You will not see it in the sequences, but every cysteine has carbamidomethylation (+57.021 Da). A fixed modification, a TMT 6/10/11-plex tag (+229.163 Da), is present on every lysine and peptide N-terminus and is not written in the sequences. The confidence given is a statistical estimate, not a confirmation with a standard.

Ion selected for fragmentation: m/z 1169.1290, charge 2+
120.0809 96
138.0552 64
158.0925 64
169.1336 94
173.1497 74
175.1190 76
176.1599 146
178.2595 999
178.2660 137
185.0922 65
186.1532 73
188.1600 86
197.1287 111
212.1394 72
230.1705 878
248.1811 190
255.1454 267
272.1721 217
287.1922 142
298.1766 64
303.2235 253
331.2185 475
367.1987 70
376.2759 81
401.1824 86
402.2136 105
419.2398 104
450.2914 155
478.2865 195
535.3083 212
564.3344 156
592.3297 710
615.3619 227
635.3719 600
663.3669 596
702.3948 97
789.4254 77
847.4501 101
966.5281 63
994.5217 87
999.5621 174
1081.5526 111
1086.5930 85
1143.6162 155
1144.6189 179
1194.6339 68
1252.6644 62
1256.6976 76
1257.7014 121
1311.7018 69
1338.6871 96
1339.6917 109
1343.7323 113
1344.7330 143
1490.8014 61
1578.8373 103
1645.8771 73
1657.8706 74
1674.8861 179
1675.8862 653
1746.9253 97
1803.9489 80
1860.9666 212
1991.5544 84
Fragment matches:
120.08 Imm-F
158.09 y1-NH3
169.13 int PV-CO
175.12 y1
185.09 int PS
197.13 int PV
230.17 intact tag
255.15 y2-NH3
272.17 y2
298.18 int SPL
303.22 a1
331.22 b1
402.21 y3-NH3
419.24 y3
450.29 a2
478.29 b2
535.31 b3
564.33 a4
592.33 b4
615.36 y5
635.37 a5
663.37 b5
702.39 y6
789.43 y7
847.45 b7
966.53 a8
994.52 b8
999.56 y9
1081.55 b9
1086.59 y10
1143.62 y11
1144.62 y11 M+1
1194.63 b10
1256.70 y12
1338.69 b12
1339.69 b12 M+1
1343.73 y13
1344.73 y13 M+1
1490.80 y14
1657.87 y16-NH3
1674.89 y16
Proposed sequence: TFGGAPSFSLGSPLSSPVFPR
Confidence in the match: 99%
Modifications: only the fixed ones | Formula: C106[13C]4H166N25[15N]O30 | Share of listed intensity explained: 67% | Backbone bonds with an ion: 17 of 20 | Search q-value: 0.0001 | Neutral mass: 2336.243 Da | Order not shown by the fragments: P6-S7, P13-L14, P17-V18

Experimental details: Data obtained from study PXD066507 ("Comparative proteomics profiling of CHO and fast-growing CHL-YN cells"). In terms of species, the sample is from Cricetulus griseus. Sample conditions: tmt channels: CHO-K1-IgG cells, CHL-YN-IgG cells, lung tissue (triplicates); fraction: 24. The enzyme used for digestion was trypsin. Instrument: Orbitrap Fusion Lumos, HCD.